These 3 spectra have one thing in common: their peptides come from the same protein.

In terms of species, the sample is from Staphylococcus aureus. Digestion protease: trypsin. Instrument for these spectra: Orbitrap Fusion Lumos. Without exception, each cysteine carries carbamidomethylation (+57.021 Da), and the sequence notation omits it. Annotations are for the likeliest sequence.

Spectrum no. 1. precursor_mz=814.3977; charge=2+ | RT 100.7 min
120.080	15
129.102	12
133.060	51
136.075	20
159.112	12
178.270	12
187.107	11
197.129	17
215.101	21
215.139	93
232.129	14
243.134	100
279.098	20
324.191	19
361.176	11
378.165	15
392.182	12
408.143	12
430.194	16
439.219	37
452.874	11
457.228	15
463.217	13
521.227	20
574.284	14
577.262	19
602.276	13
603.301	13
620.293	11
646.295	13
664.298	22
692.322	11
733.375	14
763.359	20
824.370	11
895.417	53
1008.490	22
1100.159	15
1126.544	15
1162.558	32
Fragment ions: 133.060 (y1), 232.129 (y2), 824.370 (y7), 895.417 (y8), 1008.490 (y9), 243.134 (b2), 457.228 (b4), 620.293 (b5), 733.375 (b6), 1162.558 (b10), 215.101 (y2-NH3), 692.322 (y6-NH3), 324.191 (b3-H2O), 439.219 (b4-H2O), 602.276 (b5-H2O), 215.139 (a2), 159.112 (SV-CO internal), 187.107 (SV internal), 279.098 (DY internal), 378.165 (VDY internal), 392.182 (DYL internal), 430.194 (ADKD internal), 463.217 (DYLA internal), 120.080 (Imm-F), 136.075 (Imm-Y)
Plausible peptides:
  ELVDYLADKDFSVN (99%)

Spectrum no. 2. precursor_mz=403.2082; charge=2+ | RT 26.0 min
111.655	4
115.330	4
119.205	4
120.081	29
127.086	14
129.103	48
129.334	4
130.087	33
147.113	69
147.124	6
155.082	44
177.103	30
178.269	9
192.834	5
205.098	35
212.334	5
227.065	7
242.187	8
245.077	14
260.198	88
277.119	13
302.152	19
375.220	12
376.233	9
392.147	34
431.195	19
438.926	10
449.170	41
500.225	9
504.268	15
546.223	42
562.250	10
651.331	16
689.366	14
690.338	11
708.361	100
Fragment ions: 147.113 (y1), 260.198 (y2), 375.220 (y3), 504.268 (y4), 651.331 (y5), 708.361 (y6), 155.082 (b2), 302.152 (b3), 431.195 (b4), 546.223 (b5), 129.103 (y1-H2O), 130.087 (y1-NH3), 242.187 (y2-H2O), 127.086 (a2), 177.103 (GF-CO internal), 205.098 (GF internal), 227.065 (ED-H2O internal), 245.077 (ED internal), 277.119 (FE internal), 392.147 (FED internal), 449.170 (GFED internal), 120.081 (Imm-F)
Plausible peptides:
  PGFEDLK (99%)

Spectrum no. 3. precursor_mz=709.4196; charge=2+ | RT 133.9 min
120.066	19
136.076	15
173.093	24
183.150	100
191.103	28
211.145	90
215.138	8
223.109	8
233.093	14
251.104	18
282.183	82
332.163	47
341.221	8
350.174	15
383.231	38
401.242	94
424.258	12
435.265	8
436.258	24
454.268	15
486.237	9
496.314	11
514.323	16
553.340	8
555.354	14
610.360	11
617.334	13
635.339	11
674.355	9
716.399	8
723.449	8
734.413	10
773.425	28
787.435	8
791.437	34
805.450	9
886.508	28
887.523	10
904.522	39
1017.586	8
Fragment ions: 120.066 (y1), 191.103 (y2), 401.242 (y4), 514.323 (y5), 251.104 (b2), 350.174 (b3), 635.339 (b6), 734.413 (b7), 791.437 (b8), 904.522 (b9), 1017.586 (b10), 173.093 (y2-H2O), 383.231 (y4-H2O), 496.314 (y5-H2O), 233.093 (b2-H2O), 332.163 (b3-H2O), 617.334 (b6-H2O), 716.399 (b7-H2O), 773.425 (b8-H2O), 886.508 (b9-H2O), 223.109 (a2), 183.150 (LP-CO internal), 211.145 (LP internal), 215.138 (LT internal), 282.183 (PIA internal), 341.221 (AVGL internal), 136.076 (Imm-Y)
Plausible peptides:
  YSVLTAVGLLPIAT (99%)

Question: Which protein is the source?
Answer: Glucose-6-phosphate isomerase (pgi, P64194).

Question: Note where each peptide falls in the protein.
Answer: ELVDYLADKDFSVN (122-135), YSVLTAVGLLPIAT (203-216), PGFEDLK (430-436).

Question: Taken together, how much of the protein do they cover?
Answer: A total of 35 of 443 residues (8%).